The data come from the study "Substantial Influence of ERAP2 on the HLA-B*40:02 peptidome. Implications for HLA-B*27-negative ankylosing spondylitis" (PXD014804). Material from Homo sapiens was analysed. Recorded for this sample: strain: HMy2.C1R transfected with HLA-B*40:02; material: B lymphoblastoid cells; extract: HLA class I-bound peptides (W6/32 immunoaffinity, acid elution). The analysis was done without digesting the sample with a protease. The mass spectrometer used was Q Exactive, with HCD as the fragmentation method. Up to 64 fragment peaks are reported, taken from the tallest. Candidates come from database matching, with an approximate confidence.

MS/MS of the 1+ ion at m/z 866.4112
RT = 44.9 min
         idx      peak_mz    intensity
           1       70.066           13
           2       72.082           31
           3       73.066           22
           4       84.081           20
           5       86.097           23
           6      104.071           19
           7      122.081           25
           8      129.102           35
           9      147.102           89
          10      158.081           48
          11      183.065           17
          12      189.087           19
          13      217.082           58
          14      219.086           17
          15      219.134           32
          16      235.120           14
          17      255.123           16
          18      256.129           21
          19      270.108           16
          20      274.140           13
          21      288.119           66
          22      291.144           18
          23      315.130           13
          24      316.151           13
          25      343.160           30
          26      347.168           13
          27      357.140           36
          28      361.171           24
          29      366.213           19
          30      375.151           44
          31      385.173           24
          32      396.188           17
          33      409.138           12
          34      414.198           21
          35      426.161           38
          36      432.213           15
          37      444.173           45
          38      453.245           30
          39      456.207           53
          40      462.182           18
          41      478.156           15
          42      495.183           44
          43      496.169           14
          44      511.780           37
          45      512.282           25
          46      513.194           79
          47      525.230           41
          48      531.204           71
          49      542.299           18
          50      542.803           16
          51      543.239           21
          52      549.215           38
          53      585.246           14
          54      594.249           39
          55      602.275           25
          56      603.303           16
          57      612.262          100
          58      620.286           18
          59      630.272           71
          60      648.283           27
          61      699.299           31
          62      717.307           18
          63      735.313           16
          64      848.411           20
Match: SEASSSVSI
How sure: 99%
Monoisotopic mass: 865.4029 Da
Mass error: +1.2 ppm
Intensity explained: 36%
Bonds covered: 7 of 8
Residues the ladder does not order: S1-E2
Interpreted peaks: Imm-V (72.08); Imm-L/I (86.10); a2 (189.09); b2 (217.08); y2 (219.13); int. SSV-H2O (256.13); int. SSV (274.14); b3 (288.12); b4-H2O (357.14); int. SSSV (361.17); b4 (375.15); b5-H2O (444.17); b5 (462.18); b6-H2O (531.20); b6 (549.22); a7 (620.29); b7-H2O (630.27); b7 (648.28); b8-H2O (717.31); b8 (735.31)